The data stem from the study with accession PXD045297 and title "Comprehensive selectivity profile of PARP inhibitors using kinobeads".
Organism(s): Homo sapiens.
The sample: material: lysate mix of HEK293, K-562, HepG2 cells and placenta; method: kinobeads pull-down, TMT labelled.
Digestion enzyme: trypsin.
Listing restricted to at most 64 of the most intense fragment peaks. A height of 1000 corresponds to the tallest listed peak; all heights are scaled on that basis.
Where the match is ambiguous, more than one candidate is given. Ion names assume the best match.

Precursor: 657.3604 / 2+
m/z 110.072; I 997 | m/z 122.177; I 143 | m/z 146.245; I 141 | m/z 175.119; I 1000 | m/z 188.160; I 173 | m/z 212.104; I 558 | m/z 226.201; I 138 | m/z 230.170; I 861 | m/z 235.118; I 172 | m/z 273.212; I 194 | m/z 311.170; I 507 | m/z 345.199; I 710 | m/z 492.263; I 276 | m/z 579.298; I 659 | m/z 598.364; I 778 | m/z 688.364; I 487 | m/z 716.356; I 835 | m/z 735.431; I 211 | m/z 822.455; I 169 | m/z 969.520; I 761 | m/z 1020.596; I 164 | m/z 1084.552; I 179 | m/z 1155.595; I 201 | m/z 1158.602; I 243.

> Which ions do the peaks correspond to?
175.119	y1
110.072	immonium H
230.170	whole tag
716.356	b4
598.364	y5
969.520	y8
345.199	b1
579.298	b3
212.104	int. PN
311.170	int. PNV
688.364	a4
492.263	b2
735.431	y6
235.118	int. HP
822.455	y7

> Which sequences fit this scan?
#1 [TMT6plex]-DFSHPNVIR: 0.99

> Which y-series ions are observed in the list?
y1, y5, y6, y7 and y8.

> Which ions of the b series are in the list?
b1, b2, b3 and b4.

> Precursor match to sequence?
The calculated m/z comes out at 657.3618, for an error of -2.2 ppm.